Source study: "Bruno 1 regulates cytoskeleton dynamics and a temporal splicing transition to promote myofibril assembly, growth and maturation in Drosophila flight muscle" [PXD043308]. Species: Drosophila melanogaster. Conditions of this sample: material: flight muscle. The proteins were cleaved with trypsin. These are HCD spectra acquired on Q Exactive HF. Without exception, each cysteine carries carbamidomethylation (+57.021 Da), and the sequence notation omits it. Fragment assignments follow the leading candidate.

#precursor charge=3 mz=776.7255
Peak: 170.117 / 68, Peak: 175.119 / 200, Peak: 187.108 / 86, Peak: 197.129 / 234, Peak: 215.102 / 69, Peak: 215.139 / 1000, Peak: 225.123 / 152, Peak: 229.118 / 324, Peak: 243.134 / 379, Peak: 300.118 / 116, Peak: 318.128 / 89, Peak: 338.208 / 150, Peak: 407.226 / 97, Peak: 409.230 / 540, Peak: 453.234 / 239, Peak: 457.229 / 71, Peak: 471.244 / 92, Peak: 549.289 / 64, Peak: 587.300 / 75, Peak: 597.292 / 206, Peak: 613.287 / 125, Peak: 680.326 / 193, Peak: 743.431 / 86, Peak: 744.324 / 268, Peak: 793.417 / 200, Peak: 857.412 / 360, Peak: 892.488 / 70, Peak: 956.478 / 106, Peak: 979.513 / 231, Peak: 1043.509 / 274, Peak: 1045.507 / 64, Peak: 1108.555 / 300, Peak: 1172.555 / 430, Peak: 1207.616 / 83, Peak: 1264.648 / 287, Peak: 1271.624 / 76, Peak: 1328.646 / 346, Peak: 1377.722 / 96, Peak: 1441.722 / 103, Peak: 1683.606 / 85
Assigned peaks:
175.119 y1
187.108 int(VS)
215.102 int(DV)
215.139 a2
225.123 b2-H2O
229.118 int(ID)
243.134 b2
300.118 int(STE-H2O)
318.128 int(STE)
338.208 b3-H2O
409.230 y3
453.234 b4-H2O
471.244 b4
549.289 y5-CH4SO
613.287 y5
680.326 y6-CH4SO
744.324 y6
793.417 y7-CH4SO
857.412 y7
892.488 y8-CH4SO
956.478 y8
979.513 y9-CH4SO
1043.509 y9
1108.555 y10-CH4SO
1172.555 y10
1264.648 y12-CH4SO
1271.624 y11
1328.646 y12
1377.722 y13-CH4SO
1441.722 y13
Candidate: EIIDVSTELGVESVIMGM[Oxidation]PHR 0.50; alternatively EIIDVSTELGVESVIM[Oxidation]GMPHR 0.45
The site of the modification is ambiguous.
Species: Drosophila melanogaster